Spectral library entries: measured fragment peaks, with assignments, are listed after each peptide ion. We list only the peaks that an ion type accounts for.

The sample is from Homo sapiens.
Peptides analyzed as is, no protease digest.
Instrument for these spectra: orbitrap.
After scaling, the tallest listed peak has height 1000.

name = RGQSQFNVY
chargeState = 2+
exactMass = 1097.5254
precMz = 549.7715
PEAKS
  84.045 [157] Imm-Q-17
  87.056 [131] Imm-N
  120.081 [508] Imm-F
  136.076 [1000] Imm-Y
  182.082 [622] y1
  262.119 [109] internal FN
  270.141 [36] b5-18(2+)
  281.150 [65] y2
  342.189 [53] b3
  429.222 [49] b4
  529.287 [48] a5
  557.280 [428] b5
  676.354 [118] a6
  704.351 [210] b6
  790.396 [125] a7
  818.390 [630] b7
  889.467 [291] a8
  917.457 [219] b8
Match probability: 0.99